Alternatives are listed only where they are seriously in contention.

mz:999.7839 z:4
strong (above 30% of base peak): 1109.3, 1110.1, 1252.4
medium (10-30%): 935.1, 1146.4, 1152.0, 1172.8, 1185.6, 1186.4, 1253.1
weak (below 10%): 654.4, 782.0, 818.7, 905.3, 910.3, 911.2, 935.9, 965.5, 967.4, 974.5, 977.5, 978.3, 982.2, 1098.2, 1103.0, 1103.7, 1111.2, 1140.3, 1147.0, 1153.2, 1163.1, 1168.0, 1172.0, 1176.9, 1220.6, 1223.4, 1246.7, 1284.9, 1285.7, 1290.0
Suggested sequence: LESLTQPLITWNEKPPTTKPPPVPVETPVETNSVEK (prob. 0.90)
Modifications: none | Precursor mass error: -2.0 ppm | Intensity explained: 50% | Cleavages seen: 7 of 35 | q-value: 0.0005 | Source protein: Protein lap4 (CGI_10025025, K1QIL3) | Residues whose order the peaks leave open: L1-E2, S3-L4, P7-V23, P24-E26, T27-P28, V29-K36
Annotated peaks: 905.3 is y8, 1103.7 is y10, 1109.3 is y30^3+, 1152.0 is y31^3+, 1185.6 is y32^3+, 1252.4 is y34^3+, 1284.9 is b23^2+, 654.4 is b6-H2O

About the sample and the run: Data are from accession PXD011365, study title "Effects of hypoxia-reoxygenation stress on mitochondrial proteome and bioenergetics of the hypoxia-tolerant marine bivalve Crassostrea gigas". Organism(s): Magallana gigas. Protein cleavage by trypsin. Low-resolution MS/MS; allow 0.5 m/z on fragment masses.